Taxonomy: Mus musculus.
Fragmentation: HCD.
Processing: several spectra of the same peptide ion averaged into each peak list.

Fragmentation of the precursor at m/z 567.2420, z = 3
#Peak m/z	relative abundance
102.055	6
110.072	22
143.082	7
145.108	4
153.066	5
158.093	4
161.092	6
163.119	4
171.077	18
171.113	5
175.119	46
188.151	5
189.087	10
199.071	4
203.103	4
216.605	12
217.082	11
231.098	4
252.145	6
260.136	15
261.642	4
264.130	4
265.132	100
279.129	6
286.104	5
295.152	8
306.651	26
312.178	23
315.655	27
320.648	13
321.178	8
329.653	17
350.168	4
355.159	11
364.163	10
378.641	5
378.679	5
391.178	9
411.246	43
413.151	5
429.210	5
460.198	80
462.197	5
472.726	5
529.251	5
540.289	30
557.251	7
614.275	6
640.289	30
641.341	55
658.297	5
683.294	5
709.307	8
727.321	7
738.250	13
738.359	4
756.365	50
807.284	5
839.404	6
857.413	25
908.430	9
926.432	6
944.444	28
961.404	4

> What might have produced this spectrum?
[+144.1021]-DMS[+79.9663]PTSTDTEVHR
Probability: 99%

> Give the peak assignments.
y1 = 175.119; y2 = 312.178; y3 = 411.246; y4 = 540.289; y5 = 641.341; y6 = 756.365; y7 = 857.413; y7²⁺ = 429.210; y8 = 944.444; y8²⁺ = 472.726; b1 = 260.136; b2 = 391.178; y1-NH3 = 158.093; y2-NH3 = 295.152; y4-H2O²⁺ = 261.642; y6-H2O = 738.359; y7-H2O = 839.404; y8-H2O = 926.432; b3-H3PO4 = 460.198; b4-H3PO4 = 557.251; b5-H3PO4 = 658.297; b8-H3PO4 = 961.404; internal-TS-CO = 161.092; internal-TS-H2O = 171.077; internal-TS = 189.087; internal-TD-H2O = 199.071; internal-TE-CO = 203.103; internal-TD = 217.082; internal-TE = 231.098; imm(E) = 102.055; imm(H) = 110.072; tag ion = 145.108

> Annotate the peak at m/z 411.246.
The m/z 411.246 peak is y3, meaning the last 3 residues (VHR), charge 1+.

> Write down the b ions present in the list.
b1 and b2.

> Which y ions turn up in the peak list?
y1, y2, y3, y4, y5, y6, y7 and y8.